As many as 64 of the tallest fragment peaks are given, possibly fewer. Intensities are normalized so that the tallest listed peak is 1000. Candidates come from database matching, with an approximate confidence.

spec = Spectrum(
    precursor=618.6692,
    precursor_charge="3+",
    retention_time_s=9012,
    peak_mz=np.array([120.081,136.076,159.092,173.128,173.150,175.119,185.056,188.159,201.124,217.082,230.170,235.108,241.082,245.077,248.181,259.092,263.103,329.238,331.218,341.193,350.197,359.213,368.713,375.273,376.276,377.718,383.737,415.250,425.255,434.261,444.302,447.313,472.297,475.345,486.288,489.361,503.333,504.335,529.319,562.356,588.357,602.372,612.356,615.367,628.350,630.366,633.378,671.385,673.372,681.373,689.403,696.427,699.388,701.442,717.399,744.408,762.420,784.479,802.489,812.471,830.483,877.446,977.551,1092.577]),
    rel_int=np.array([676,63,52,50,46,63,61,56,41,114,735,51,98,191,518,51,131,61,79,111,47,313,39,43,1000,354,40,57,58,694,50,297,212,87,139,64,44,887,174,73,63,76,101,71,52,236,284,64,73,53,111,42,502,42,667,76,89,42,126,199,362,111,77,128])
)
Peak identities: 120.081 is Imm-F, 173.128 is int. SL-CO, 201.124 is int. SL, 217.082 is int. DE-CO, 230.170 is cleaved tag, 235.108 is int. FD-CO, 241.082 is int. EE-H2O, 245.077 is int. DE, 259.092 is int. EE, 263.103 is int. FD, 331.218 is a1, 359.213 is b1, 376.276 is y1, 444.302 is a2, 447.313 is y2, 472.297 is b2, 504.335 is y3, 529.319 is b3, 602.372 is a4, 612.356 is b4-H2O, 615.367 is y4-H2O, 630.366 is b4, 633.378 is y4, 689.403 is a5, 699.388 is b5-H2O, 717.399 is b5, 744.408 is y5-H2O, 762.420 is y5, 802.489 is a6, 812.471 is b6-H2O, 830.483 is b6, 877.446 is y6, 977.551 is b7, 1092.577 is b8
Ranked matches:
#1 (+229.16)-EIGTSLFDEEGAK(+229.16) [99%]
Monoisotopic mass: 1852.9824 Da | Mass error: +1.8 ppm | Matched intensity: 72% | Bonds covered: 12 of 12 | Taxon: Homo sapiens | Cleavage: one end was not made by the enzyme | Order not shown by the fragments: none

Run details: The sample comes from Homo sapiens. Proteins were cut into peptides with trypsin. Instrument = Q Exactive; fragmentation = HCD.